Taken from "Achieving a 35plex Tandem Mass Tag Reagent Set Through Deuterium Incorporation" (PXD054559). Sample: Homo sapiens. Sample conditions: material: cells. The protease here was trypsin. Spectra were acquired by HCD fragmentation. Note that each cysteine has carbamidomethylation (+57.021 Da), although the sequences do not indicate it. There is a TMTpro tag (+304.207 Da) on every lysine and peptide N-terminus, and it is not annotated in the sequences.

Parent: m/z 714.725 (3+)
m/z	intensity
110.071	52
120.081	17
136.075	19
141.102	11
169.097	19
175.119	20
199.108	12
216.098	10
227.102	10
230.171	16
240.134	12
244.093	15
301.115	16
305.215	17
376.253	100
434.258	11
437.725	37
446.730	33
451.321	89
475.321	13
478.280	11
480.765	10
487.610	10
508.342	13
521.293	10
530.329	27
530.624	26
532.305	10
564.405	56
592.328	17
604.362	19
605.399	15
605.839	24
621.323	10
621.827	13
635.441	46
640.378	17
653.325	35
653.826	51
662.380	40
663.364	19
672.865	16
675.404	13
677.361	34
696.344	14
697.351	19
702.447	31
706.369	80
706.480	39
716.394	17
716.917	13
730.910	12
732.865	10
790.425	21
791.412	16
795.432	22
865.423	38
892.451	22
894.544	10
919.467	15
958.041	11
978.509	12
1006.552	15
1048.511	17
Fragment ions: 301.12 DQG internal; 305.22 cleaved tag; 376.25 b1+; 451.32 y1+; 530.33 b3+; 564.41 y2+; 635.44 y3+; 677.36 b4+; 706.48 y4+; 791.41 b5+; 892.45 b6+; 894.54 y6+
Leading candidate: APGM[+15.9949]NTIDQGMAALK
Confidence: 0.99
Modified residues: oxidation on M4
Molecular formula: C79[13C]14H158N20[15N]4O28S2
Calculated monoisotopic mass: 2141.1470 Da
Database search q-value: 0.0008
Neutral mass: 2141.153 Da
Residues the ladder does not order: P2-G3, I7-Q9, G10-M11